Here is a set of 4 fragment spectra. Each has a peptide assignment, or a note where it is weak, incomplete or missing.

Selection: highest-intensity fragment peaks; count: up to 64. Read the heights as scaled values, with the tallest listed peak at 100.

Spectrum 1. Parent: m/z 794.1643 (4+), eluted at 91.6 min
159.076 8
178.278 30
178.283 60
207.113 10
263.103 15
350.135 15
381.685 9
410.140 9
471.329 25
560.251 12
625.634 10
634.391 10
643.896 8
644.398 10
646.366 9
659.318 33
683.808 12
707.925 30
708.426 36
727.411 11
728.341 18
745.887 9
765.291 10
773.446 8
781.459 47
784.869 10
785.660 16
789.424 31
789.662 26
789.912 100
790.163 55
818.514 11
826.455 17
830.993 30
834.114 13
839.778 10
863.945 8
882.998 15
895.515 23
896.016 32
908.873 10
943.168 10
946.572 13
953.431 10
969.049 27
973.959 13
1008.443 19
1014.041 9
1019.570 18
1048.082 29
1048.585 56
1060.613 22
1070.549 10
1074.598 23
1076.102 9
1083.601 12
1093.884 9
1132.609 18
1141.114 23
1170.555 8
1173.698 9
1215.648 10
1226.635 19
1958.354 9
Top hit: MAQTGAVSFDAGTFEVFGALLNGAALYPVKK [high]
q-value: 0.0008
Identified fragments: 789.912 [precursor-NH3++++] | 1048.585 [y20++ M+1] | 790.163 [precursor-NH3++++ M+1] | 781.459 [y15++] | 708.426 [y14++ M+1] | 659.318 [b7+] | 896.016 [y17++ M+1] | 707.925 [y14++] | 830.993 [y16++] | 1048.082 [y20++] | 969.049 [y18++] | 789.662 [precursor-H2O++++] | 471.329 [y4+] | 895.515 [y17++] | 1074.598 [y21-H2O++] | 1141.114 [y22++] | 1060.613 [y10+] | 1008.443 [b10+] | 728.341 [b8-H2O+] | 1132.609 [y22-NH3++] | 1019.570 [y19++] | 263.103 [FD internal] | 350.135 [SFD internal] | 946.572 [y9+] | 1083.601 [y21++] | 560.251 [b6+] | 818.514 [y7+] | 634.391 [y5+] | 644.398 [y12++ M+1] | 1173.698 [y11+] | 646.366 [y18+++] | 643.896 [y12++] | 159.076 [TG internal]

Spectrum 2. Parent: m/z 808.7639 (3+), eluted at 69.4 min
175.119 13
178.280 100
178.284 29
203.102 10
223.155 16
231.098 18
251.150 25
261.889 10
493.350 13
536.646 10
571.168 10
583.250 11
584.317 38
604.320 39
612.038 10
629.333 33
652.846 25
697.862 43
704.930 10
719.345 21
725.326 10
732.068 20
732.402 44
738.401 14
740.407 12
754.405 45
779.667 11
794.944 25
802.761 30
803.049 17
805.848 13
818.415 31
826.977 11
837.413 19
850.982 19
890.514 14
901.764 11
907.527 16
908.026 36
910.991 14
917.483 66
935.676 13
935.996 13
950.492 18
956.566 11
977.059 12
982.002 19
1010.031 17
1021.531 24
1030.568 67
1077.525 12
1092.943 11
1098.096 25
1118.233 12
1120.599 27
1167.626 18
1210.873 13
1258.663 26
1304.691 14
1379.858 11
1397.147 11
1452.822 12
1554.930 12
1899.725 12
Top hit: TEAGDHLLIAVHHLVVDGVSWR [high]
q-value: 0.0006
Identified fragments: 1030.568 [y9+] | 917.483 [y8+] | 754.405 [b14++] | 732.402 [y20+++ M+1] | 697.862 [b13++] | 604.320 [y5+] | 584.317 [y10++] | 629.333 [b12++] | 818.415 [y7+] | 802.761 [precursor-H2O+++] | 1120.599 [b11+] | 652.846 [y11++] | 251.150 [HL internal] | 1021.531 [b10+] | 719.345 [y6+] | 732.068 [y20+++] | 837.413 [b8+] | 850.982 [y15++] | 231.098 [b2+] | 1167.626 [y10+] | 950.492 [b9+] | 907.527 [y16++] | 223.155 [HL-CO internal] | 1304.691 [y11+] | 910.991 [b17++] | 175.119 [y1+] | 203.102 [a2+]

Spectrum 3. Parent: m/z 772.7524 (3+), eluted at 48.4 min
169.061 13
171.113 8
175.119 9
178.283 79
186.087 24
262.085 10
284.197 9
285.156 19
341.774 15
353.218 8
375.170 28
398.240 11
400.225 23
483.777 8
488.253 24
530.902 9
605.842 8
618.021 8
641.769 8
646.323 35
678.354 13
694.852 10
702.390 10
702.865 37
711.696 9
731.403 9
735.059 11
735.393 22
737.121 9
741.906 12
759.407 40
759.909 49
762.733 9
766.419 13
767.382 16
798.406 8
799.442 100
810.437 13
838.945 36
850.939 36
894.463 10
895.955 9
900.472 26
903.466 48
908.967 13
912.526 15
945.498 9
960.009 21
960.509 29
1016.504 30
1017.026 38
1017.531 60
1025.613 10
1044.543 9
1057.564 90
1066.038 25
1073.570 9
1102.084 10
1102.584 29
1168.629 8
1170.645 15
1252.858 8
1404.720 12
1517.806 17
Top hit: IGINLEGHGREDIIPNVNISR [high]
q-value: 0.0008
Identified fragments: 799.442 [y7+] | 1017.531 [y18++ M+1] | 759.909 [b14++ M+1] | 903.466 [y16++] | 759.407 [b14++] | 1017.026 [y18++] | 702.865 [b13++] | 838.945 [y15++] | 646.323 [b12++] | 960.509 [y17++ M+1] | 400.225 [y7++] | 735.393 [y20+++ M+1] | 960.009 [y17++] | 285.156 [GIN internal] | 1517.806 [b14+] | 912.526 [y8+] | 810.437 [y14++] | 678.354 [y18+++] | 741.906 [y13++] | 1404.720 [b13+] | 735.059 [y20+++] | 398.240 [b4+] | 894.463 [y16-H2O++] | 1025.613 [y9+] | 1102.084 [y20++] | 702.390 [y6+] | 284.197 [b3+] | 175.119 [y1+] | 1073.570 [y19++] | 171.113 [b2+]

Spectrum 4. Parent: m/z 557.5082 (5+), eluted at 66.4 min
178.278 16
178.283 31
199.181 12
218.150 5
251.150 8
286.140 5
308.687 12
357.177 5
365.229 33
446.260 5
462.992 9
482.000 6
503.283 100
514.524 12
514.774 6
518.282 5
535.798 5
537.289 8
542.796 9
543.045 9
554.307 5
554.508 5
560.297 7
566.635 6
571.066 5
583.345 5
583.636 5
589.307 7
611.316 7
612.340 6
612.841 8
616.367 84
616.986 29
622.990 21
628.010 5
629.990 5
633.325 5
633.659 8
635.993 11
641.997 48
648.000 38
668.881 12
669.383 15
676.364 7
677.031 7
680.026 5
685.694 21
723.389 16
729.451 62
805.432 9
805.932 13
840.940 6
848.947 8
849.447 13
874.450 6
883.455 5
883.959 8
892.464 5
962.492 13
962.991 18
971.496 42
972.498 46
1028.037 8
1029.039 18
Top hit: HLLLIDMHHIITDGSSTGILIGDLAK [low] / HLLLIDMHHIITDGSSTGILIGDIAK [low]
Identified fragments, assuming the first: 503.283 [y5+] | 616.367 [y6+] | 729.451 [y7+] | 971.496 [b18++] | 648.000 [b18+++] | 365.229 [y7++] | 685.694 [b19+++] | 962.991 [b18-H2O++ M+1] | 723.389 [b20+++] | 669.383 [b11++ M+1] | 849.447 [b15++ M+1] | 962.492 [b18-H2O++] | 805.932 [b14++ M+1] | 668.881 [b11++] | 308.687 [y6++] | 805.432 [b14++] | 848.947 [b15++] | 883.959 [b16-H2O++ M+1] | 537.289 [b14+++] | 251.150 [b2+] | 1028.037 [b19++] | 612.841 [b10++ M+1] | 612.340 [b10++] | 218.150 [y2+] | 446.260 [y4+] | 357.177 [GDLA internal] | 892.464 [b16++] | 518.282 [b13+++] | 286.140 [IGD internal] | 883.455 [b16-H2O++]

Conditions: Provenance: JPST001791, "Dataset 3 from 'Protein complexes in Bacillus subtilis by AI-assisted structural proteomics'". Organism of origin: Bacillus subtilis subsp. subtilis str. 168. Proteolytic enzyme: trypsin. The instrument used was Orbitrap Fusion Lumos.